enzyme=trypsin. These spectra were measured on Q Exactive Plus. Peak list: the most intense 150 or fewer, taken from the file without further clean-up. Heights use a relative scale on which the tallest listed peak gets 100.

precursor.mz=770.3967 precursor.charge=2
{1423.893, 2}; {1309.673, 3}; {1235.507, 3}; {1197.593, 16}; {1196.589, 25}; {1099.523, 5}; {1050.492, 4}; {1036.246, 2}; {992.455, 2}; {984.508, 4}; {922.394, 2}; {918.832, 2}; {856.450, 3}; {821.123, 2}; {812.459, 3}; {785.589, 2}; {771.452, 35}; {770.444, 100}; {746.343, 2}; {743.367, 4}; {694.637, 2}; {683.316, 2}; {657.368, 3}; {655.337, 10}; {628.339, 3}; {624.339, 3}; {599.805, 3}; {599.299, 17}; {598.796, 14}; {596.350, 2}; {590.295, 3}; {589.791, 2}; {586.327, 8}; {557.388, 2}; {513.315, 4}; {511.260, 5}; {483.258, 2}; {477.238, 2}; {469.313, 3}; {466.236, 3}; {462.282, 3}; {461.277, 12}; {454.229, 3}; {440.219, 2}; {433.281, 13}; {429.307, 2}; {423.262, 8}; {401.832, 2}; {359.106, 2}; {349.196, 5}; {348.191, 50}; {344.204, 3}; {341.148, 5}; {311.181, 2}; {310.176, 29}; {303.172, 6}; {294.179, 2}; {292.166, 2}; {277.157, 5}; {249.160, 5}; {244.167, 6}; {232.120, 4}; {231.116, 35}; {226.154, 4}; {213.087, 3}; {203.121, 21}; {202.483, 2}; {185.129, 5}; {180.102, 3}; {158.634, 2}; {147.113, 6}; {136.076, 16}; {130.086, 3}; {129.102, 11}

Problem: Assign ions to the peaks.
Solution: y1 +K = 147.113, y4 +THK = 513.315, y5 +D = 628.339, y6 +D = 743.367, y7 +I = 856.450, y8 +Q = 984.508, y10 +PD = 1196.589, y10++ = 598.796, y11 +L = 1309.673, y11++ = 655.337, b2 +MV = 231.116, y1-H2O = 129.102, y1-NH3 = 130.086, y10-H2O++ = 589.791, a2 = 203.121, LPDQ internal = 454.229, b2 isotope = 232.120, y10-H2O++ isotope = 590.295, y10++ isotope = 599.299, y10++ 2nd isotope = 599.805, y10 isotope = 1197.593

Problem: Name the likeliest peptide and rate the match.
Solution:
  MVLPDQIDDTHKK (99%)